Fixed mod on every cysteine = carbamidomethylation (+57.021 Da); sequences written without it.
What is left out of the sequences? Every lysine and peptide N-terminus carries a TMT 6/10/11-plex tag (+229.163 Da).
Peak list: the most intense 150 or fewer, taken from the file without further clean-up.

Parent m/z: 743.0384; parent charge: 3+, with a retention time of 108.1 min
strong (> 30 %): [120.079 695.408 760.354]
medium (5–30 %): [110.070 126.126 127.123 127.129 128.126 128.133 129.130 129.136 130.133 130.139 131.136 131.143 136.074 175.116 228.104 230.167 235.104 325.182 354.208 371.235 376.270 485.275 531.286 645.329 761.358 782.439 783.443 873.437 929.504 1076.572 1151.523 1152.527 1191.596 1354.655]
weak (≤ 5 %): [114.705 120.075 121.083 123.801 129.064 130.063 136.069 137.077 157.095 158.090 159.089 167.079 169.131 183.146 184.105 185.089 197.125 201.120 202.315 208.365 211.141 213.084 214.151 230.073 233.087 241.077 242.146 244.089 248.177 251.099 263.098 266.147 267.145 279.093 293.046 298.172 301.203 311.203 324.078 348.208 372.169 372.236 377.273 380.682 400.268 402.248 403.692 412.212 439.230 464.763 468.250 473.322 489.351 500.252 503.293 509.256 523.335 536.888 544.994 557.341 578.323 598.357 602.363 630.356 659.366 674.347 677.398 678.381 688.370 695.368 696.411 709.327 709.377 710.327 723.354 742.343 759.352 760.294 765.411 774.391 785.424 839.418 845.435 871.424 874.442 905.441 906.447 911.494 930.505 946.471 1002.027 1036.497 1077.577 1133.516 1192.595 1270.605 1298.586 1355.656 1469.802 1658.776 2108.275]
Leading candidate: ATENDIYN[+0.9840]FFSPLNPVR (0.99)
Modified residues: deamidation on N8
Monoisotopic mass: 2226.1160 Da
Matched intensity: 81%
Bonds covered: 15 of 16
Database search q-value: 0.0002
Precursor neutral mass: 2226.093 Da
Order not fixed by the main ion series: P15-V16
Assignments: 175.12 y1, 371.24 y3, 485.28 y4, 598.36 y5, 695.41 y6, 348.21 y6 2+, 782.44 y7, 929.50 y8, 1076.57 y9, 1191.60 y10, 1354.66 y11, 301.20 b1, 402.25 b2, 531.29 b3, 645.33 b4, 760.35 b5, 873.44 b6, 1036.50 b7, 1151.52 b8, 1298.59 b9, 158.09 y1-NH3, 354.21 y3-NH3, 468.25 y4-NH3, 678.38 y6-NH3, 765.41 y7-NH3, 911.49 y8-H2O, 1133.52 b8-H2O, 503.29 a3, 157.10 internal SP-CO, 167.08 internal SP-H2O, 169.13 internal PV-CO, 183.15 internal PL-CO, 185.09 internal SP, 197.13 internal PV, 211.14 internal PL, 230.07 internal ND, 235.10 internal FS, 244.09 internal EN, 251.10 internal YN[+0.9840]-CO, 263.10 internal N[+0.9840]F, 279.09 internal YN[+0.9840], 298.17 internal SPL, 325.18 internal PLN, 412.21 internal SPLN, 120.08 Imm-F, 136.07 Imm-Y, 230.17 tag ion, 126.13 reporter, 127.12 reporter, 127.13 reporter, 128.13 reporter, 128.13 reporter, 129.13 reporter, 129.14 reporter, 130.13 reporter, 130.14 reporter, 131.14 reporter, 131.14 reporter, 121.08 Imm-F isotope, 137.08 Imm-Y isotope, 372.24 y3 isotope, 696.41 y6 isotope, 761.36 b5 isotope, 783.44 y7 isotope, 874.44 b6 isotope, 930.51 y8 isotope, 1077.58 y9 isotope, 1152.53 b8 isotope, 1192.60 y10 isotope, 1355.66 y11 isotope

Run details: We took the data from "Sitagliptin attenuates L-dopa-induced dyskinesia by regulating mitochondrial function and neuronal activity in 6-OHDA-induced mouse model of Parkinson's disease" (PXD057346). Species: Mus musculus. The sample: run type: fraction series; material: striatum; mixed conditions: vehicle + L-dopa and sitagliptin + L-dopa; fraction: fraction 07. Proteolysis: trypsin. The mass spectrometer used was Orbitrap Exploris 240, with HCD as the fragmentation method.